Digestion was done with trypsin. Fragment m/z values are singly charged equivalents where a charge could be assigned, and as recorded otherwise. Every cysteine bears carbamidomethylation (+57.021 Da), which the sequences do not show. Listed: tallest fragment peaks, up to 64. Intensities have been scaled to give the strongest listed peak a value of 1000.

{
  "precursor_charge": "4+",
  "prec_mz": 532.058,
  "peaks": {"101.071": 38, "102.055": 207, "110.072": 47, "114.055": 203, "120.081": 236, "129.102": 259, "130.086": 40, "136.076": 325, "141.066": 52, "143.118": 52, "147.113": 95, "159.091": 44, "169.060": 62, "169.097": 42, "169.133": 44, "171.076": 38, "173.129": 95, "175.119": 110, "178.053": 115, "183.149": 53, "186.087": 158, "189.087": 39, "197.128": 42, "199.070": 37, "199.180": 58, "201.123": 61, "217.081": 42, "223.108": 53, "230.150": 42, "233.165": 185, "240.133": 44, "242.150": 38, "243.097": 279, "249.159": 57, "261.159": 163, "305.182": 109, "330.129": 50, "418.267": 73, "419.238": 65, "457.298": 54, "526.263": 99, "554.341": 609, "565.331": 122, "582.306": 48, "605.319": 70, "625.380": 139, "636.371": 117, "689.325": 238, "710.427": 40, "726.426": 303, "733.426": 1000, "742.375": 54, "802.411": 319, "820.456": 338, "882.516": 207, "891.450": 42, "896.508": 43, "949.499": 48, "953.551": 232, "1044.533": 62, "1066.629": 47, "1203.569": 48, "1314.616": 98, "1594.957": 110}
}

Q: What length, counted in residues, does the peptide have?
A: 21 residues in total.

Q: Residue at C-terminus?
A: The residue is arginine (R).

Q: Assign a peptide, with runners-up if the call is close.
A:
  ANVTKPVVSYIAGVTAPPGKR - 99%

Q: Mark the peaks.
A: 175.119 y1 | 554.341 y5 | 625.380 y6 | 726.426 y7 | 882.516 y9 | 953.551 y10 | 1066.629 y11 | 186.087 b2 | 710.427 b7 | 169.060 b2-NH3 | 242.150 internal-IAG | 136.076 immonium Y

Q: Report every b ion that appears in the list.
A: b2 and b7.

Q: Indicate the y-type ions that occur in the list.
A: y1, y5, y6, y7, y9, y10 and y11.